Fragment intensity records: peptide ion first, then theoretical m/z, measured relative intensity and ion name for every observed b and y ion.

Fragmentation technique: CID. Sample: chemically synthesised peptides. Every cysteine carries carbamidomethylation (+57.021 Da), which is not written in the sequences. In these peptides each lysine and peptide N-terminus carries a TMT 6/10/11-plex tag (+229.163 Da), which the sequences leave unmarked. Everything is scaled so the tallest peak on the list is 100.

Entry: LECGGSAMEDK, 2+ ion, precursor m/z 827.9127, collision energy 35
343.254 (rel. int. 12)(b1) 376.276 (rel. int. 68)(y1) 472.297 (rel. int. 25)(b2) 491.303 (rel. int. 16)(y2) 620.345 (rel. int. 11)(y3) 632.328 (rel. int. 12)(b3) 656.789 (rel. int. 1)(y10^2) 689.349 (rel. int. 7)(b4) 746.370 (rel. int. 8)(b5) 751.386 (rel. int. 13)(y4)
822.423 (rel. int. 3)(y5) 833.402 (rel. int. 4)(b6) 904.440 (rel. int. 11)(b7) 909.455 (rel. int. 6)(y6) 966.476 (rel. int. 10)(y7) 1023.498 (rel. int. 20)(y8) 1035.480 (rel. int. 12)(b8) 1164.523 (rel. int. 24)(b9) 1183.528 (rel. int. 30)(y9) 1279.550 (rel. int. 100)(b10)
1312.571 (rel. int. 24)(y10)

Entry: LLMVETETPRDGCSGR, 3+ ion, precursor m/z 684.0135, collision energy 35
232.140 (rel. int. 1)(y2) 319.172 (rel. int. 3)(y3) 343.254 (rel. int. 19)(b1) 404.180 (rel. int. 2)(y7^2) 452.706 (rel. int. 14)(y8^2) 456.338 (rel. int. 22)(b2) 479.203 (rel. int. 4)(y4) 503.230 (rel. int. 65)(y9^2) 536.225 (rel. int. 62)(y5) 567.751 (rel. int. 5)(y10^2)
587.379 (rel. int. 50)(b3) 618.275 (rel. int. 100)(y11^2) 651.252 (rel. int. 37)(y6) 686.447 (rel. int. 13)(b4) 700.394 (rel. int. 11)(b10^2) 732.331 (rel. int. 16)(y13^2) 757.908 (rel. int. 74)(b11^2) 786.419 (rel. int. 5)(b12^2) 797.851 (rel. int. 26)(y14^2) 807.353 (rel. int. 1)(y7)
815.490 (rel. int. 61)(b5) 854.393 (rel. int. 58)(y15^2) 866.434 (rel. int. 7)(b13^2) 904.405 (rel. int. 2)(y8) 909.950 (rel. int. 10)(b14^2) 916.538 (rel. int. 16)(b6) 938.461 (rel. int. 29)(b15^2) 1005.453 (rel. int. 1)(y9) 1045.580 (rel. int. 25)(b7) 1146.628 (rel. int. 6)(b8)

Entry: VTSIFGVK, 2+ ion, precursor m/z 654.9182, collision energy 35
329.239 (rel. int. 35)(b1) 376.276 (rel. int. 54)(y1) 430.286 (rel. int. 20)(b2) 475.344 (rel. int. 13)(y2) 517.318 (rel. int. 35)(b3) 532.366 (rel. int. 56)(y3) 630.402 (rel. int. 47)(b4) 679.434 (rel. int. 87)(y4) 777.471 (rel. int. 38)(b5) 792.518 (rel. int. 25)(y5)
834.492 (rel. int. 29)(b6) 879.550 (rel. int. 36)(y6) 933.561 (rel. int. 35)(b7) 980.598 (rel. int. 100)(y7)

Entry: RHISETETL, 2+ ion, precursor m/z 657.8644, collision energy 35
233.150 (rel. int. 2)(y2) 362.192 (rel. int. 3)(y3) 386.271 (rel. int. 6)(b1) 426.748 (rel. int. 25)(b5^2) 463.240 (rel. int. 3)(y4) 477.272 (rel. int. 17)(b6^2) 523.330 (rel. int. 4)(b2) 541.793 (rel. int. 100)(b7^2) 592.282 (rel. int. 58)(y5) 636.414 (rel. int. 72)(b3)
679.314 (rel. int. 1)(y6) 723.446 (rel. int. 2)(b4) 852.489 (rel. int. 5)(b5) 929.457 (rel. int. 6)(y8) 953.537 (rel. int. 1)(b6) 1082.579 (rel. int. 6)(b7)

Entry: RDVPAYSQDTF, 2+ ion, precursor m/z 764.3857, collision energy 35
384.732 (rel. int. 1)(b5^2) 386.271 (rel. int. 2)(b1) 466.264 (rel. int. 4)(b6^2) 501.298 (rel. int. 23)(b2) 510.219 (rel. int. 2)(y4) 573.809 (rel. int. 5)(b8^2) 600.367 (rel. int. 12)(b3) 631.322 (rel. int. 100)(b9^2) 681.846 (rel. int. 9)(b10^2) 768.457 (rel. int. 5)(b5)
928.405 (rel. int. 9)(y8) 931.520 (rel. int. 10)(b6) 1018.552 (rel. int. 3)(b7) 1027.473 (rel. int. 10)(y9) 1146.610 (rel. int. 3)(b8) 1261.637 (rel. int. 3)(b9)